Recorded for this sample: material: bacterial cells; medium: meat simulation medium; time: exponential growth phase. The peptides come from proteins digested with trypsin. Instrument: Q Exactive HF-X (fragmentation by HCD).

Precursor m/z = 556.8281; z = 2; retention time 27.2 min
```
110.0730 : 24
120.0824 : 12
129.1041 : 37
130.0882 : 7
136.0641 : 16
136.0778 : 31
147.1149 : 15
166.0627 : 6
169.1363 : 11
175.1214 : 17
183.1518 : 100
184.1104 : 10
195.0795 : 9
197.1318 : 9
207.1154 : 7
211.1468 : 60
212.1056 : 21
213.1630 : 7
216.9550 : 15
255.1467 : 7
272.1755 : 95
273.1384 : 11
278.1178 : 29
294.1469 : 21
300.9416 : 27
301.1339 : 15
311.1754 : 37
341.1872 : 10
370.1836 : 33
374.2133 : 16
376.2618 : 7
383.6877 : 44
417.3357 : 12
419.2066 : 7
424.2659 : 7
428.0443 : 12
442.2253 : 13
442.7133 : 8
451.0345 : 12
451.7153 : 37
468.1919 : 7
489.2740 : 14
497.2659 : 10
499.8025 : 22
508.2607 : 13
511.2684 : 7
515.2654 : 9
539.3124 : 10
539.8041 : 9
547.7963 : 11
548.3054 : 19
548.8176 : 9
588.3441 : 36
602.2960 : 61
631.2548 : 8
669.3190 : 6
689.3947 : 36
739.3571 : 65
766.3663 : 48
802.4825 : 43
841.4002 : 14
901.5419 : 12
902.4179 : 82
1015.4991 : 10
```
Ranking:
  NPVLTPDKTK 0.99
Mods: none; Chemical formula: C49H85N13O16; Error: +16.1 ppm; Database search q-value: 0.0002; Neutral mass: 1111.642 Da
Interpreted peaks:
ion	m/z
y1-H2O	129.10
y1-NH3	130.09
y1	147.11
a2	184.11
b2-NH3	195.08
b2	212.11
b3-NH3	294.15
b3	311.18
PDK internal	341.19
y3	376.26
b4	424.27
y9(2+)	499.80
precursor-NH3(2+)	548.31
y5	588.34
y6	689.39
y7	802.48
y8	901.54